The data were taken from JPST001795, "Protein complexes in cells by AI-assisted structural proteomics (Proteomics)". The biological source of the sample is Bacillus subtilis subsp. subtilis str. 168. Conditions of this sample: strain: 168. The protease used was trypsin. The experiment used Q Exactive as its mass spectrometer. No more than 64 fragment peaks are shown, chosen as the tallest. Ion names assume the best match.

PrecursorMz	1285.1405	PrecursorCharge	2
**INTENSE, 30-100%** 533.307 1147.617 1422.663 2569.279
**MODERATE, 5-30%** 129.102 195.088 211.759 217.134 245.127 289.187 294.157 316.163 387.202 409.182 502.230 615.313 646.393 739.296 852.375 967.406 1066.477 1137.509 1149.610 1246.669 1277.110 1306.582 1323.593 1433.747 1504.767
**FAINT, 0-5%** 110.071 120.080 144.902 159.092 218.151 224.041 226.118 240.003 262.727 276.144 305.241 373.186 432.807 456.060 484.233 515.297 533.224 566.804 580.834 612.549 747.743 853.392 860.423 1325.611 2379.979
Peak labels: 218.15 (y_2+); 289.19 (y_3+); 533.31 (y_5+); 646.39 (y_6+); 1147.62 (y_11+); 1246.67 (y_12+); 195.09 (b_2+); 294.16 (b_3+); 409.18 (b_4+); 739.30 (b_7+); 852.38 (b_8+); 967.41 (b_9+); 1066.48 (b_10+); 1137.51 (b_11+); 1323.59 (b_12+); 1422.66 (b_13+); 129.10 (y_1-H2O+); 276.14 (b_3-H2O+); 1306.58 (b_12-NH3+); 2569.28 (parent+); 217.13 (int. PF-CO); 226.12 (int. PGA); 245.13 (int. PF); 316.16 (int. PFA); 373.19 (int. PGAF); 387.20 (int. PFAA); 502.23 (int. PGAFE); 615.31 (int. PGAFEI); 110.07 (immonium H); 120.08 (immonium F); 159.09 (immonium W)
ID: HGVDTNDIDVAWVPGAFEIPFAAK, 85% / HGVESNDIDVAWVPGAFEIPFAAK, 15%
Molecular formula: C119H173N29O35; Precursor mass error: +0.6 ppm; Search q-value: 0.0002; From protein: 6,7-dimethyl-8-ribityllumazine synthase (ribH, P11998); Position in protein: 41-64; Taxon: Bacillus subtilis; Measured neutral mass: 2568.266 Da; Order not shown by the fragments: H1-G2, T5-D7, P14-E18, P20-F21, A23-K24